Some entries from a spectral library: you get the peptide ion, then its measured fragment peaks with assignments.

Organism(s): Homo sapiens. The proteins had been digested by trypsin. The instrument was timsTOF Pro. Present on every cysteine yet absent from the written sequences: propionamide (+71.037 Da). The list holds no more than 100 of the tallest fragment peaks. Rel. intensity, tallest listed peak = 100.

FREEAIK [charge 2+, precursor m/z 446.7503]
216.1237 7
238.1150 2
247.1792 2
248.6469 4
251.1516 4
256.1309 2
260.2022 2 y2
262.1430 4
263.1736 6
263.1824 4
269.1240 2
275.1764 2
281.1273 2
287.1486 3 b2-NH3
287.1738 2
288.1576 2
297.1549 3
303.1461 2
303.1543 3
303.1680 4
304.1815 2 b2
311.1997 8
321.1881 2
324.1613 2
330.1318 3 EEA internal
334.1970 2
338.1570 3
345.6791 3
354.6799 2
359.6946 3
369.1920 2
370.1712 2
371.1598 5
373.1591 2
373.2168 2 y6++
378.2065 2
379.9122 2
382.8007 3
390.2009 3
399.1543 4
404.2175 2
404.7198 7
408.2093 2
408.2229 6
410.2030 2
412.2303 2
415.7773 2
416.1918 5 b3-NH3
419.1913 2
419.2255 6
426.2302 2
428.2251 3
428.2446 3
430.2309 15
431.1968 2
433.2250 3 b3
441.2658 2
443.1930 2
449.2461 2
460.2810 2 y4
487.2500 4
494.2344 2
499.2535 2
505.2929 3
506.2828 2
517.2626 27
521.2072 2
529.2441 2
534.2711 15 a4
537.2734 2
561.2741 7
562.2630 52 b4
563.3642 2
564.2525 2
571.3150 4 y5-H2O
589.3292 2 y5
605.3066 42 a5
607.3203 4
617.3135 3
620.3618 2
630.3500 4
633.3004 100 b5
635.3184 4
643.3491 2
651.3157 2
710.3914 2
718.3907 43 a6
718.4220 2
720.3530 2
720.4114 3
721.3532 2
721.3997 2
728.3903 4 y6-NH3
729.3994 5
730.4185 2
734.4022 2
746.3835 10 b6
747.3825 12
763.4075 8
768.3922 2
Chance of being right: 95%

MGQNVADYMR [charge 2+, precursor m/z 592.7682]
214.1202 2 NV internal
217.1337 3
232.1687 3
275.1705 6
283.1021 2
289.1323 3 a3
300.1308 3 GQN internal
306.1605 7 y2
317.1299 10 b3
340.5111 2
342.1351 3
343.1616 3
350.1357 2 ADY internal
363.1677 2
369.1285 2
371.1733 5
379.1630 2
386.1549 2
388.2581 5
399.2044 3
400.1824 2 NVAD internal
406.1159 2
408.1916 3
414.1485 7 b4-NH3
420.1832 2
431.1720 10 b4
437.2149 6
438.1938 2
438.2376 2
452.1919 6 y3-NH3
452.2095 2
455.2095 2
460.7094 2
468.1968 6
469.1931 2
469.2244 37 y3
480.7204 2
481.2271 3
484.2871 2
485.2188 13
489.7331 9 y8-H2O++
490.7300 3
499.2397 4
502.2493 2 a5
503.2456 2
510.2206 2
513.2106 6 b5-NH3
519.2317 2
530.2397 3 b5
531.3182 3
547.2291 3
547.2537 2
561.2507 2
566.2472 3 y4-H2O
567.2286 3 y4-NH3
569.2708 2
571.2715 2
575.7404 3
583.2433 2
584.2513 39 y4
586.2441 2
614.3509 31
614.3789 4
626.3585 3
632.2932 2
637.9858 2
638.2591 2 y5-NH3
638.2784 3
643.3770 2
655.2881 100 y5
658.2855 2
665.2757 8
666.2878 2
669.3425 2
693.3113 2
696.3576 2
720.3695 3
728.4031 3
729.3770 11
754.3549 46 y6
764.3409 8
827.4231 2
842.4616 11
851.3771 7 y7-NH3
853.3663 2
868.3982 54 y7
879.3503 3
885.4995 2
953.4894 6
971.4989 14
973.5245 7
979.4323 6 y8-NH3
996.4615 6 y8
997.4539 7
1036.4556 6 y9-NH3
1037.4565 7 y9-NH3 M+1
1053.4751 26 y9
1055.4955 2
1065.4565 2
1081.5609 3
Chance of being right: 99%

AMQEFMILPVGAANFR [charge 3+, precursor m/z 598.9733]
200.1013 3
254.1498 4 PVG internal
268.0781 4
268.1888 3
271.1832 3
296.1100 5
306.1916 3
308.1973 5
331.1451 8 b3
348.1582 4
354.1650 4
359.1224 4
362.1583 3
362.2091 4
369.2403 3
370.1470 4
374.1527 3
381.1939 4
389.1500 8 MQE internal
391.1573 6
392.1979 4
405.1802 12 QEF internal
408.1609 5 EFM internal
416.2307 16 y8++
416.2422 6
426.2464 4
428.2121 4
435.7195 4
436.2381 5 y3
439.2539 4
448.2605 4
479.1932 7
489.7263 4
498.2929 3
499.3250 5
500.2563 3
504.2052 4
507.2700 7 y4
508.8112 4
518.2471 4
519.1925 11
519.2711 3
521.1892 3
521.2451 8 EFMI internal
525.2665 4
525.7278 3
533.1895 4
536.2209 4 MQEF internal
536.3119 6
539.2025 3
546.2003 4
556.2569 4
557.2138 5
557.2955 4
562.2386 12
564.2366 4
571.3203 4
578.3036 4 y5
579.2679 6
579.3102 4
607.2531 24 b5
617.3156 4
626.2798 4
635.3292 81 y6
637.3190 4
644.1946 4
645.2689 6
649.3131 16
652.3470 5
663.3090 4
667.2336 6
675.3204 4
682.2921 4
685.4203 3
692.3473 4
693.3403 4
703.4012 4
710.3093 4
717.3607 5 y7-NH3
720.3276 4
720.3436 14
721.2888 5
733.3759 4
734.3983 49 y7
735.3907 3
738.3004 25 b6
775.3709 4
789.4230 3
799.5114 4
810.4557 4
817.3842 5
831.4491 100 y8
852.3867 3
918.4423 3
945.5262 4
945.6223 3
957.5069 4
964.4555 3 b8
1062.5084 6
1123.5339 4
Chance of being right: 99%